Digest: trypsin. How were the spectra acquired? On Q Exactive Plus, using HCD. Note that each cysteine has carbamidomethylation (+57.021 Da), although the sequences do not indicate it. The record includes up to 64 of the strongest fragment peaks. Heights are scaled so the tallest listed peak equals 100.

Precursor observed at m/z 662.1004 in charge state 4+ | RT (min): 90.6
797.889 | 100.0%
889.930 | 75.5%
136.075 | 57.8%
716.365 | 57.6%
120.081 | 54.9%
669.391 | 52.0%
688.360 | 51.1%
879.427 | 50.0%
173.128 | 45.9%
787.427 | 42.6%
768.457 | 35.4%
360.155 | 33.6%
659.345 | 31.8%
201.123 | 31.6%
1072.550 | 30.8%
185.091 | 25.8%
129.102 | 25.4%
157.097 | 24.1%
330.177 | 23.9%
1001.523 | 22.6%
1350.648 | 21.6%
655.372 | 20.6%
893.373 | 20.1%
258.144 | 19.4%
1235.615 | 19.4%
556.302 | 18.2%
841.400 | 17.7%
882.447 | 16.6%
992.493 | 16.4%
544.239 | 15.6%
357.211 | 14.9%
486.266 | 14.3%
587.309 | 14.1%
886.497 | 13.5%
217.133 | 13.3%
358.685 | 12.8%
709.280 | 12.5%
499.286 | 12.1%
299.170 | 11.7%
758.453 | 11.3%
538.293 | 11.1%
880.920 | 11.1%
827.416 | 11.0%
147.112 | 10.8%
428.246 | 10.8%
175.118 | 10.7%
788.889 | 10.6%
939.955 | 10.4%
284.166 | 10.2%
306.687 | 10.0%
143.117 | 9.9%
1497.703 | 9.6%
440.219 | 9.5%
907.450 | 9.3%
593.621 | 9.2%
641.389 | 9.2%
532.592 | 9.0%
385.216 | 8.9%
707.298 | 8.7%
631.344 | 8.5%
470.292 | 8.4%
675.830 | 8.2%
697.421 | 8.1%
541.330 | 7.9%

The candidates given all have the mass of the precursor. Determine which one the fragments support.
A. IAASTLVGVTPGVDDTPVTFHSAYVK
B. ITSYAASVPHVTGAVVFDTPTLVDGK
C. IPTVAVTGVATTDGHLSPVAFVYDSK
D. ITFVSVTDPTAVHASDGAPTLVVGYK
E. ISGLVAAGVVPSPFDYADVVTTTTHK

Final answer: E, ISGLVAAGVVPSPFDYADVVTTTTHK. Count the b and y ions that match: 1 for A, 1 for B, 1 for C, 1 for D and 24 for E.

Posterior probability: 98%
Identified fragments: 797.889 (y14 2+), 889.930 (y16 2+), 136.075 (imm Y), 120.081 (imm F), 669.391 (b8), 688.360 (y6), 173.128 (a2), 787.427 (y7), 768.457 (b9), 360.155 (int(PFD)), 201.123 (b2), 1072.550 (y10), 185.091 (int(PS)), 129.102 (y1-H2O), 157.097 (int(GV)), 1001.523 (y9), 1350.648 (y12), 258.144 (b3), 1235.615 (y11), 841.400 (y15 2+), 544.239 (int(PSPFD)), 357.211 (int(SGLV)), 486.266 (y4), 587.309 (y5), 886.497 (y8), 709.280 (int(PFDYAD)), 299.170 (int(VAAG)), 880.920 (y16-H2O 2+), 147.112 (y1), 788.889 (y14-H2O 2+), 284.166 (y2), 1497.703 (y13), 593.621 (y16 3+), 385.216 (y3), 707.298 (int(PSPFDY)), 470.292 (b5), 675.830 (y12 2+), 541.330 (b6)